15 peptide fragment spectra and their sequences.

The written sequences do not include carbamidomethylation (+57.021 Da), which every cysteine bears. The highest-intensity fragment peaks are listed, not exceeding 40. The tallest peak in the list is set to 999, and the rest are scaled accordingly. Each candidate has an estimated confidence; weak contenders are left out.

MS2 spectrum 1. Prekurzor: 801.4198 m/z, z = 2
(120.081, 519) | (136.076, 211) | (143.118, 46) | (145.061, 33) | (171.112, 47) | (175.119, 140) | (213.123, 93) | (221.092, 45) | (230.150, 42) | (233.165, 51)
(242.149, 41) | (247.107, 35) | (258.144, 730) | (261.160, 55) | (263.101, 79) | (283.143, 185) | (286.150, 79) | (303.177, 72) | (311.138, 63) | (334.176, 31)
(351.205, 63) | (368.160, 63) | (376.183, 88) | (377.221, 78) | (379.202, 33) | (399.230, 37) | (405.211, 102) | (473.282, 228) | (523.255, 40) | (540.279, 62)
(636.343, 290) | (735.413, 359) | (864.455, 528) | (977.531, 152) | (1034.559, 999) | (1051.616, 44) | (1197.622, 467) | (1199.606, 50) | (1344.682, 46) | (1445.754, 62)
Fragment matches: y(1) (175.119); y(2) (303.177); y(4) (473.282); y(5) (636.343); y(6) (735.413); y(7) (864.455); y(8) (977.531); y(9) (1034.559); y(10) (1197.622); y(11) (1344.682); b(2) (145.061); b(3) (258.144); b(4) (405.211); y(2)-NH3 (286.150); y(3)-NH3 (399.230); a(3) (230.150); int GL-CO (143.118); int GL (171.112); int YG (221.092); int LF-CO (233.165); int IQ (242.149); int LF (261.160); int FY-CO (283.143); int FY (311.138); int YGL (334.176); int FYG (368.160); Imm-F (120.081); Imm-Y (136.076)
Rank 1: SGLFYGLEVYGIQR (0.99)
Calculated monoisotopic mass: 1600.8249 Da | Bond coverage: 11 of 13 | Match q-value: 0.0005 | Precursor neutral mass: 1600.825 Da

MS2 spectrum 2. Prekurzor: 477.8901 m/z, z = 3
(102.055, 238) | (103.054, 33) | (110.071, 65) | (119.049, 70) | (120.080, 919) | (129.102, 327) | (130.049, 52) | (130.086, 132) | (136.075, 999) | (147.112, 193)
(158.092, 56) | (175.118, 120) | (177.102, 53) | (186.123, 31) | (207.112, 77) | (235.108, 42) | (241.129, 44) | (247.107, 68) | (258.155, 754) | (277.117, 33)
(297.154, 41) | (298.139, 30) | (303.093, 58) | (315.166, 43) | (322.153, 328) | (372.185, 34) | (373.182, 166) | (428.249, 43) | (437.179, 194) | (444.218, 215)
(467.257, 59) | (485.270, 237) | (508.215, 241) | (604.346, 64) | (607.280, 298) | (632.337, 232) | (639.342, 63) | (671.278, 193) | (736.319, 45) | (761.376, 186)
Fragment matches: y(1) (175.118); y(2) (322.153); y(3) (437.179); y(4) (508.215); y(5) (671.278); b(2) (186.123); b(3) (315.166); b(4) (428.249); b(5) (485.270); b(6) (632.337); b(7) (761.376); y(1)-NH3 (158.092); y(2)-CH4SO (258.155); y(3)-CH4SO (373.182); y(4)-CH4SO (444.218); y(5)-CH4SO (607.280); y(6)-CH4SO (736.319); b(3)-H2O (297.154); b(3)-NH3 (298.139); b(5)-H2O (467.257); b(7)-H2O++ (372.185); a(6) (604.346); int YA-CO (207.112); int YA (235.108); int FE (277.117); Imm-E (102.055); Imm-F (120.080); Imm-Y (136.075)
Rank 1: KGELGFEYADM[+15.9949]R (0.99)
Calculated monoisotopic mass: 1430.6500 Da | Bond coverage: 10 of 11 | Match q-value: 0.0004 | Precursor neutral mass: 1430.648 Da

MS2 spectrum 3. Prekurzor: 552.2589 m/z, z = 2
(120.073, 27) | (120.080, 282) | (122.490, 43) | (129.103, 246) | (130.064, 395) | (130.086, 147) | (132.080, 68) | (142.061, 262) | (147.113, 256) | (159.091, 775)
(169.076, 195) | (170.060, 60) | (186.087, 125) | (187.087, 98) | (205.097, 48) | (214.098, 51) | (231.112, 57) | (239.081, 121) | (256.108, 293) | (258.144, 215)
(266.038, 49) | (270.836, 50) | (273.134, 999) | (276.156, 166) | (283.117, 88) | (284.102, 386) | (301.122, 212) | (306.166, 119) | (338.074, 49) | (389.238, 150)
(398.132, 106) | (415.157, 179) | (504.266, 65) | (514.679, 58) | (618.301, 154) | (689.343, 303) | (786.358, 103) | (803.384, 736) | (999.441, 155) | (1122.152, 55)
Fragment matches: y(1) (147.113); y(2) (276.156); y(3) (389.238); y(4) (504.266); y(5) (618.301); y(6) (689.343); y(7) (803.384); y(1)-H2O (129.103); y(1)-NH3 (130.086); y(2)-H2O (258.144); y(7)-NH3 (786.358); b(2)-H2O (283.117); b(2)-NH3 (284.102); a(2) (273.134); int NA (186.087); int NAND (415.157); Imm-W (159.091)
Rank 1: NWNANDIEK (0.99)
Calculated monoisotopic mass: 1102.5043 Da | Bond coverage: 7 of 8 | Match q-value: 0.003 | Precursor neutral mass: 1102.503 Da

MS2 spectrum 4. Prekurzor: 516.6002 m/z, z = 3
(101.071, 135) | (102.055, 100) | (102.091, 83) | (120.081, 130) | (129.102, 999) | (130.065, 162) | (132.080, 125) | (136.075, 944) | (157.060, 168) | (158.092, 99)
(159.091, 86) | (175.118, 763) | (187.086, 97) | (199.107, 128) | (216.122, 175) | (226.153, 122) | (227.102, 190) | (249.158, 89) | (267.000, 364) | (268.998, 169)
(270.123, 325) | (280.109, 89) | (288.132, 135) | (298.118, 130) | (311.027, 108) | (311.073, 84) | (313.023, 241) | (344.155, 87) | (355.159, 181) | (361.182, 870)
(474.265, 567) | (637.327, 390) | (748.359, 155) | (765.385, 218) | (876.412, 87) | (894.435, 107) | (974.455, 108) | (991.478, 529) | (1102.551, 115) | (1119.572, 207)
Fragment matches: y(1) (175.118); y(3) (361.182); y(4) (474.265); y(5) (637.327); y(6) (765.385); y(7) (894.435); y(8) (991.478); y(9) (1119.572); y(1)-NH3 (158.092); y(3)-NH3 (344.155); y(6)-NH3 (748.359); y(7)-H2O (876.412); y(8)-NH3 (974.455); y(9)-NH3 (1102.551); b(2)-H2O (298.118); a(1) (102.055); a(2) (288.132); int PE-CO (199.107); int KP (226.153); int PE (227.102); int PEQ (355.159); Imm-Q (101.071); Imm-Y (136.075); Imm-W (159.091)
Rank 1: EWIKPEQYIADR (0.99)
Calculated monoisotopic mass: 1546.7780 Da | Bond coverage: 8 of 11 | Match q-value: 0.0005 | Precursor neutral mass: 1546.779 Da

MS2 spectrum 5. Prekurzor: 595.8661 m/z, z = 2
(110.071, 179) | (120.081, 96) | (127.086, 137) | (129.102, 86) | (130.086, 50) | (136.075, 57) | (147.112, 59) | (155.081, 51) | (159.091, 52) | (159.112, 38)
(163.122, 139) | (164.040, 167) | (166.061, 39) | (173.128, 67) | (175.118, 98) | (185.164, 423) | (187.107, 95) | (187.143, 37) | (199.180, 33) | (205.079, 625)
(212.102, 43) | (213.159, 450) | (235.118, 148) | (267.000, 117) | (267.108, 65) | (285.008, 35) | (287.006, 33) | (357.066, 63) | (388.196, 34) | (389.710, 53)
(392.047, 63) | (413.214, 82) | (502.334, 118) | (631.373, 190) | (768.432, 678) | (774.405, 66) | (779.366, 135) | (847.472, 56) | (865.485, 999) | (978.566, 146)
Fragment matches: y(1) (175.118); y(4) (502.334); y(5) (631.373); y(6) (768.432); y(7) (865.485); y(8) (978.566); b(2) (213.159); y(7)-H2O (847.472); a(2) (185.164); int PH (235.118); int HE (267.108); Imm-H (110.071)
Rank 1: VILPHETILR (0.99)
Calculated monoisotopic mass: 1189.7183 Da | Bond coverage: 6 of 9 | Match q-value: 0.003 | Precursor neutral mass: 1189.718 Da

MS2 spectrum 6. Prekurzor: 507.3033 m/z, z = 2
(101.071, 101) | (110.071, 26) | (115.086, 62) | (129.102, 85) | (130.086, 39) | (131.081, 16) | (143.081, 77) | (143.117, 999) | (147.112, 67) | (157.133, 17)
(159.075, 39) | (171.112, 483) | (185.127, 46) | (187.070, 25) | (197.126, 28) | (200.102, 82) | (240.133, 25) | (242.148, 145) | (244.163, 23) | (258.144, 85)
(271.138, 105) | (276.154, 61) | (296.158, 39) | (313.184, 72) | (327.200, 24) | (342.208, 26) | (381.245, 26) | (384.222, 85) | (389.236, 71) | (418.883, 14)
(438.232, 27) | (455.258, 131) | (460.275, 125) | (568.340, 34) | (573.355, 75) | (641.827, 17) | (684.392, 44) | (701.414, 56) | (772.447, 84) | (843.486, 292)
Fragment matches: y(1) (147.112); y(2) (276.154); y(3) (389.236); y(4) (460.275); y(5) (573.355); y(6) (701.414); y(7) (772.447); y(8) (843.486); b(2) (171.112); b(3) (242.148); b(4) (313.184); y(1)-H2O (129.102); y(1)-NH3 (130.086); y(2)-H2O (258.144); y(6)-NH3 (684.392); y(6)-H2O++ (342.208); a(2) (143.117); int AA-CO (115.086); int AA (143.081); int IA-CO (157.133); int IA (185.127); int AQ (200.102); int AAQ (271.138); int AAQI (384.222); Imm-Q (101.071)
Rank 1: AVAAQIAIEK (0.99)
Calculated monoisotopic mass: 1012.5917 Da | Bond coverage: 8 of 9 | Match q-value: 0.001 | Precursor neutral mass: 1012.592 Da

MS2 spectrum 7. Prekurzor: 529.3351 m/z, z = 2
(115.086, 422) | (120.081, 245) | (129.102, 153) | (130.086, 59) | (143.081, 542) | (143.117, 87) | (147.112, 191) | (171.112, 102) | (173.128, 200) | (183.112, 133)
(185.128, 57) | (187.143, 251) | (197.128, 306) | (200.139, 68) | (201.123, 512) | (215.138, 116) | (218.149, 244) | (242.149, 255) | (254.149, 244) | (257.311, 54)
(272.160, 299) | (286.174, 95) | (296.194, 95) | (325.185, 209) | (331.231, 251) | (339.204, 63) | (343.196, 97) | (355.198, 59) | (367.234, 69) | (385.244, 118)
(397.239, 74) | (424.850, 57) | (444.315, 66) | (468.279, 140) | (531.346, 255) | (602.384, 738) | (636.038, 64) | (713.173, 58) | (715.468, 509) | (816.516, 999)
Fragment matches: y(1) (147.112); y(2) (218.149); y(3) (331.231); y(4) (444.315); y(5) (531.346); y(6) (602.384); y(7) (715.468); y(8) (816.516); b(2) (143.081); b(3) (242.149); b(4) (343.196); y(1)-H2O (129.102); y(1)-NH3 (130.086); y(2)-H2O (200.139); y(2)-NH3 (201.123); b(4)-H2O (325.185); a(2) (115.086); int AV-CO (143.117); int AV (171.112); int LA (185.128); int TL-CO (187.143); int TL-H2O (197.128); int TL (215.138); int AVT-H2O (254.149); int AVT (272.160); int TLA (286.174); int AVTL (385.244)
Rank 1: AAVTLASLLAK (0.99)
Calculated monoisotopic mass: 1056.6543 Da | Bond coverage: 9 of 10 | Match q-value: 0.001 | Precursor neutral mass: 1056.656 Da

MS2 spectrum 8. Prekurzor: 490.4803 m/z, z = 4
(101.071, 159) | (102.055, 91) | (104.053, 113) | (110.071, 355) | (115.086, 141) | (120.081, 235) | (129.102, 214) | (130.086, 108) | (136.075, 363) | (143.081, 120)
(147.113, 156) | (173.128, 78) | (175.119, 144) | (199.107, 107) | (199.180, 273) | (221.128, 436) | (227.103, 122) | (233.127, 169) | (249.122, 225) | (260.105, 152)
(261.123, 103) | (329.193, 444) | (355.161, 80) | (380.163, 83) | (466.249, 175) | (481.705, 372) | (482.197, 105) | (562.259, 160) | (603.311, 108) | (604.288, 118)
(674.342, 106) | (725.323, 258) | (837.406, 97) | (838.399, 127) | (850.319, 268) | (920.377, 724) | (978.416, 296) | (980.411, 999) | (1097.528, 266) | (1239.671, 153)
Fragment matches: y(1) (175.119); y(3) (329.193); y(4) (466.249); y(5) (603.311); y(6) (674.342); y(7) (837.406); y(9) (1097.528); b(2) (249.122); b(3) (380.163); a(2) (221.128); int QPE (355.161); Imm-Q (101.071); Imm-E (102.055); Imm-M (104.053); Imm-H (110.071); Imm-F (120.081); Imm-Y (136.075)
Rank 1: TFMQPEQPYYAHHPGR (0.99)
Calculated monoisotopic mass: 1957.8894 Da | Bond coverage: 9 of 15 | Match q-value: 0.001 | Precursor neutral mass: 1957.892 Da

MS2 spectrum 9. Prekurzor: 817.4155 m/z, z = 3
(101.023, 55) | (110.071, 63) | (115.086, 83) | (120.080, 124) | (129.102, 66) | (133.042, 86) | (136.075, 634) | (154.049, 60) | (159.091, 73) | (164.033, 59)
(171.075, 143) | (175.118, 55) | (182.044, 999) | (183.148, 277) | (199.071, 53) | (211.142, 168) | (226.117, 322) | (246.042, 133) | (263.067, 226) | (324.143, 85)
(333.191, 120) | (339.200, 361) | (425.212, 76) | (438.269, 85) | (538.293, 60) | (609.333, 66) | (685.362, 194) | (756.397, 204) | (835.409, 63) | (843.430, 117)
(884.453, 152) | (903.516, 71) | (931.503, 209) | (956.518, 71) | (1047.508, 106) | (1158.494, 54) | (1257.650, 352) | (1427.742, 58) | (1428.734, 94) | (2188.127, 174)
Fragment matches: y(1) (175.118); y(3) (425.212); y(4) (538.293); y(5) (685.362); y(6) (756.397); y(7) (884.453); y(8) (1047.508); y(10) (1257.650); y(12) (1427.742); y(18) (2188.127); b(2) (263.067); b(2)-CH4SO (199.071); int PQL (339.200); int PQLV (438.269); Imm-H (110.071); Imm-F (120.080); Imm-Y (136.075); Imm-W (159.091); y(12) isotope (1428.734)
Rank 1: DM[+15.9949]PQLVWHGLPLYQAFLYSR (0.99)
Calculated monoisotopic mass: 2449.2253 Da | Bond coverage: 10 of 19 | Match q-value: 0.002 | Precursor neutral mass: 2449.225 Da

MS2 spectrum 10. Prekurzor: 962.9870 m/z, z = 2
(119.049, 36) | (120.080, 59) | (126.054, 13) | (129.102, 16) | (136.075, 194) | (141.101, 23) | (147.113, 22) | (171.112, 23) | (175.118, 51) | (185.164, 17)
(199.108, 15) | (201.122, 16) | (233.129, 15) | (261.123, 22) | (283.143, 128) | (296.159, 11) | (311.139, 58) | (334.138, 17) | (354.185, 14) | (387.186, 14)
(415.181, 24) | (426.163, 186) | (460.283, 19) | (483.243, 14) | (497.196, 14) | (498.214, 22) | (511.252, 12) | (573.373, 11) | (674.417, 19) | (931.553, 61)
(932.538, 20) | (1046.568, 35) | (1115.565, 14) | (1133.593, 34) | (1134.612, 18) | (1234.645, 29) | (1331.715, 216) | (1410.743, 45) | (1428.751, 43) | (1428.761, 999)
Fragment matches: y(1) (175.118); y(4) (460.283); y(5) (573.373); y(6) (674.417); y(9) (931.553); y(10) (1046.568); y(11) (1133.593); y(12) (1234.645); y(13) (1331.715); y(14) (1428.761); b(2) (311.139); b(3) (426.163); b(4) (497.196); y(14)-H2O (1410.743); a(2) (283.143); int PT-CO (171.112); int PT (199.108); int TV (201.122); int PPT (296.159); int FDA (334.138); int PPTSD (498.214); Imm-F (120.080); Imm-Y (136.075)
Rank 1: YFDAPPTSDGTVTLSVVR (0.99)
Calculated monoisotopic mass: 1923.9578 Da | Bond coverage: 12 of 17 | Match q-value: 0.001 | Precursor neutral mass: 1923.959 Da

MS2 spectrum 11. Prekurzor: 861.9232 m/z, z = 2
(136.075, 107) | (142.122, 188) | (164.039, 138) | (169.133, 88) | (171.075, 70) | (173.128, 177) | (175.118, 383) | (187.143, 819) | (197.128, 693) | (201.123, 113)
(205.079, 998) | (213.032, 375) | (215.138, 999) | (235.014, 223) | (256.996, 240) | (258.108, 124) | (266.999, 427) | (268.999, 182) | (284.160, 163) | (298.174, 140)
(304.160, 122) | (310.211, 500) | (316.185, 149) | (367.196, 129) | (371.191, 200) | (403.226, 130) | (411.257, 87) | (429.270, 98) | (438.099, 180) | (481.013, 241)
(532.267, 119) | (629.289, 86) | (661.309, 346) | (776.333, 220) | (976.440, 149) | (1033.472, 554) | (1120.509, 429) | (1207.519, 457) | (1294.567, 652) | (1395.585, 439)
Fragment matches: y(1) (175.118); y(3) (403.226); y(4) (532.267); y(5) (661.309); y(6) (776.333); y(8) (976.440); y(9) (1033.472); y(10) (1120.509); y(11) (1207.519); y(12) (1294.567); y(13) (1395.585); b(2) (215.138); b(4) (429.270); b(2)-H2O (197.128); b(3)-H2O (310.211); b(4)-H2O (411.257); a(2) (187.143); int LS-CO (173.128); int LS (201.123); int TIT-H2O (298.174); int TIT (316.185)
Rank 1: ITITSSSGLSDEEIDR (0.99)
Calculated monoisotopic mass: 1721.8319 Da | Bond coverage: 12 of 15 | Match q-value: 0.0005 | Precursor neutral mass: 1721.832 Da

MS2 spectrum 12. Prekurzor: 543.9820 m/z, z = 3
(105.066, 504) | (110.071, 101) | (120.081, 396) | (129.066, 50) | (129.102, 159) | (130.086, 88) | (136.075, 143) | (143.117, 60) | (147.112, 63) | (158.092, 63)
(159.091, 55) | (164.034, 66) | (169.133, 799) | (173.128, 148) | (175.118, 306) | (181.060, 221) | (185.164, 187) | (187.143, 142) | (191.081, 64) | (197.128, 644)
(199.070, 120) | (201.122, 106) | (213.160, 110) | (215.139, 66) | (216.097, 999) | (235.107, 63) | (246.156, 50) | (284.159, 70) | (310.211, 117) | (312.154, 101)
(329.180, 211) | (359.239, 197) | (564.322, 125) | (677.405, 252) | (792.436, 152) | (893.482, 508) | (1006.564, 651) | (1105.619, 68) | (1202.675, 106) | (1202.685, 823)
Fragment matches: y(1) (175.118); y(4) (564.322); y(5) (677.405); y(6) (792.436); y(7) (893.482); y(8) (1006.564); y(9) (1105.619); y(10) (1202.685); b(2) (216.097); b(3) (329.180); y(1)-NH3 (158.092); b(2)-NH3 (199.070); b(3)-NH3 (312.154); int VP-CO (169.133); int IV-CO (185.164); int LT-CO (187.143); int VP (197.128); int IV (213.160); int LT (215.139); int IVP (310.211); Imm-F (120.081)
Rank 1: SQIVPVLTDIFNKR (0.99)
Calculated monoisotopic mass: 1628.9250 Da | Bond coverage: 10 of 13 | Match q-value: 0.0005 | Precursor neutral mass: 1628.924 Da

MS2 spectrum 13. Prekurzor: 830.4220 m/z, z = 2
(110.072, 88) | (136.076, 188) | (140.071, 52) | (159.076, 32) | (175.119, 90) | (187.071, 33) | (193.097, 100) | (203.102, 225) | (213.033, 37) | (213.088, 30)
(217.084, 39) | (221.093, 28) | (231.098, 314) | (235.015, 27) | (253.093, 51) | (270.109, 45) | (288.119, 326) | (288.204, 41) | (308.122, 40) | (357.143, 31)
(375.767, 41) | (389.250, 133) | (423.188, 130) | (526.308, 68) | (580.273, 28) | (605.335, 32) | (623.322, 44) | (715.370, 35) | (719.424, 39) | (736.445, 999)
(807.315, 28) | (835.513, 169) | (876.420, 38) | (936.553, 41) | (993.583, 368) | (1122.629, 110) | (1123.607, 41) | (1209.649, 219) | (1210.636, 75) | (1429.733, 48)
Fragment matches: y(1) (175.119); y(2) (288.204); y(3) (389.250); y(4) (526.308); y(6) (736.445); y(7) (835.513); y(8) (936.553); y(9) (993.583); y(10) (1122.629); y(11) (1209.649); y(11)++ (605.335); y(13) (1429.733); y(13)++ (715.370); b(2) (231.098); b(3) (288.119); y(6)-NH3 (719.424); b(2)-H2O (213.088); b(3)-H2O (270.109); b(8)-H2O (807.315); a(2) (203.102); int GT (159.076); int EG (187.071); int GY-CO (193.097); int GY (221.093); int GYS (308.122); Imm-H (110.072); Imm-Y (136.076)
Rank 1: TEGYSEGTVPLHTLR (0.99)
Calculated monoisotopic mass: 1658.8264 Da | Bond coverage: 12 of 14 | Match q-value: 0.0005 | Precursor neutral mass: 1658.829 Da

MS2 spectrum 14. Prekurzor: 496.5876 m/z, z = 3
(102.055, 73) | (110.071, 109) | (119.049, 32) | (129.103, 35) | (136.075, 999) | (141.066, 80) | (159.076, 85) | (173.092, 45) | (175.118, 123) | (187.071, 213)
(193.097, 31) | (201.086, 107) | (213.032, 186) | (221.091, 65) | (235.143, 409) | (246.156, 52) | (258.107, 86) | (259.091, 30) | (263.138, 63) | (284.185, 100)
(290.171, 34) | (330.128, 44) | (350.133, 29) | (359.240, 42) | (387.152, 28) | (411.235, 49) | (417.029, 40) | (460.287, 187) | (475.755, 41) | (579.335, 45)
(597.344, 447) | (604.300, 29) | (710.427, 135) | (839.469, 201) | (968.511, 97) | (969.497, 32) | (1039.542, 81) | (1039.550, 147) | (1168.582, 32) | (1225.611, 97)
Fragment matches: y(1) (175.118); y(2) (246.156); y(3) (359.240); y(4) (460.287); y(5) (597.344); y(6) (710.427); y(7) (839.469); y(8) (968.511); y(9) (1039.550); y(10) (1168.582); y(11) (1225.611); b(2) (263.138); y(5)-H2O (579.335); y(5)-H2O++ (290.171); y(7)-H2O++ (411.235); y(8)-H2O++ (475.755); y(11)-H2O++ (604.300); a(2) (235.143); int GE-CO (159.076); int EA-CO (173.092); int GE (187.071); int YG-CO (193.097); int EA (201.086); int YG (221.091); int GEA (258.107); int EE (259.091); int EAE (330.128); int YGE (350.133); int GEAE (387.152); Imm-E (102.055); Imm-H (110.071); Imm-Y (136.075)
Rank 1: VYGEAEEIHTLAR (0.99)
Calculated monoisotopic mass: 1486.7416 Da | Bond coverage: 11 of 12 | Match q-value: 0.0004 | Precursor neutral mass: 1486.741 Da

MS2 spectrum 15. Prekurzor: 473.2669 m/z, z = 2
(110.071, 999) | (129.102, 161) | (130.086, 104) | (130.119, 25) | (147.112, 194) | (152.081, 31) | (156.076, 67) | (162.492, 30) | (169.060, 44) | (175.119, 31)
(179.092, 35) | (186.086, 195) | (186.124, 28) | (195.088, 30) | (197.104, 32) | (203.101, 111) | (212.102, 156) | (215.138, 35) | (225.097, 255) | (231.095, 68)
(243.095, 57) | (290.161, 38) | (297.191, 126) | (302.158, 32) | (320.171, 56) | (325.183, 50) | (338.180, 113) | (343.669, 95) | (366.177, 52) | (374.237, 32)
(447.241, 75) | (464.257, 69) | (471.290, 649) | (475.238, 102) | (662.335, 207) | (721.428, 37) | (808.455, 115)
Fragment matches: y(1) (147.112); y(4) (374.237); y(5) (471.290); y(7) (721.428); y(8) (808.455); b(2) (225.097); b(3) (338.180); b(4) (475.238); b(7)++ (343.669); y(1)-H2O (129.102); y(1)-NH3 (130.086); b(3)-H2O (320.171); a(2) (197.104); a(4) (447.241); precursor-H2O++ (464.257); int PGG (212.102); int PGGL (325.183); Imm-H (110.071)
Rank 1: HSLHPGGLK (0.99)
Calculated monoisotopic mass: 944.5192 Da | Bond coverage: 7 of 8 | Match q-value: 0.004 | Precursor neutral mass: 944.519 Da

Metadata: Cleaved with trypsin. Spectra were acquired on Q Exactive. Where isotope peaks gave a fragment's charge, it was converted to its singly charged m/z.